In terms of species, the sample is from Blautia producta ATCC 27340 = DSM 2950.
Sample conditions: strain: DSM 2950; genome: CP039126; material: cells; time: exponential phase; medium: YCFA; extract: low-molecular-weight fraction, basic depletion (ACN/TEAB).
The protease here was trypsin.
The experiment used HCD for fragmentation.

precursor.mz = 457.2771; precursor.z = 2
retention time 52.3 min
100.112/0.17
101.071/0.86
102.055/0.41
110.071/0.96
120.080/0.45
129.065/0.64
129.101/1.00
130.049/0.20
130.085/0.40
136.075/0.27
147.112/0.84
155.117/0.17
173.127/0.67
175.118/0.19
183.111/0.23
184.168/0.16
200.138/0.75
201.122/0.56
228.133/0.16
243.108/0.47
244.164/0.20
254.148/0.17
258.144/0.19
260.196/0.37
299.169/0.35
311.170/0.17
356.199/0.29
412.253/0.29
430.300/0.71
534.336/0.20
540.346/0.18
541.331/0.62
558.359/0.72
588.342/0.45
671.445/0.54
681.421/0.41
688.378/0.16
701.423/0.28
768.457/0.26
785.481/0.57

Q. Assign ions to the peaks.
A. a2 at 101.071, b2 at 129.065, y1-H2O at 129.101, y1-NH3 at 130.085, y1 at 147.112, int. NI-CO at 200.138, int. NI at 228.133, b3 at 243.108, y2 at 260.196, int. ANI at 299.169, int. IQGL at 412.253, y4 at 430.300, y5-NH3 at 541.331, y5 at 558.359, y6 at 671.445, y7-NH3 at 768.457, y7 at 785.481

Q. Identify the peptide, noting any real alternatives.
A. GANIQGLIK
Reliability: 99%

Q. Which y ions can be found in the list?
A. y1, y2, y4, y5, y6 and y7.